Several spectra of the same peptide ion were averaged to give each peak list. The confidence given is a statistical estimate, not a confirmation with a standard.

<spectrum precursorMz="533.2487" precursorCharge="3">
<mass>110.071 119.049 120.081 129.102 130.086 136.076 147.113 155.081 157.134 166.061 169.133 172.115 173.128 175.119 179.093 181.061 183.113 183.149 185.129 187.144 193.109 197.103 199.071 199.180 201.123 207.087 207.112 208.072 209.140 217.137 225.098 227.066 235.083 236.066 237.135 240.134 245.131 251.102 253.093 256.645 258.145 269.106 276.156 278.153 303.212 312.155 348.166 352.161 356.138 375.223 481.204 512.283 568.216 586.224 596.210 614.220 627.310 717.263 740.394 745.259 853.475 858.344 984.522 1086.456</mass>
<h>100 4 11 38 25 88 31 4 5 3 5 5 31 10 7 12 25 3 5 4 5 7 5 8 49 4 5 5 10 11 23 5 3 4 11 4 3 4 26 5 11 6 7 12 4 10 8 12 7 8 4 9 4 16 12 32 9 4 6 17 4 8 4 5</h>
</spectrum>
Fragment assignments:
147.113  y(1)
276.156  y(2)
375.223  y(3)
512.283  y(4)
256.645  y(4) 2+
627.310  y(5)
740.394  y(6)
853.475  y(7)
984.522  y(8)
227.066  b(2)
614.220  b(5)
745.259  b(6)
858.344  b(7)
1086.456  b(9)
129.102  y(1)-H2O
130.086  y(1)-NH3
258.145  y(2)-H2O
596.210  b(5)-H2O
199.071  a(2)
586.224  a(5)
717.263  a(6)
197.103  internal SH-CO
207.087  internal SH-H2O
209.140  internal HV-CO
217.137  internal ML-CO
225.098  internal SH
237.135  internal HV
245.131  internal ML
251.102  internal YS
253.093  internal DH
269.106  internal HM
352.161  internal DHV
356.138  internal SHM
481.204  internal DHVE
110.071  imm H
136.076  imm Y
Best candidate: Q[-17.0265]DYSHMLIDHVEK [confident, 99%]
Chemical formula: C70H104N18O23S
Calculated mass: 1596.7242 Da
Explained intensity: 69%
Order taken from the database: Q1-D2, Y3-H5

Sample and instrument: Sample source (organism): Escherichia coli. Fragmentation: HCD.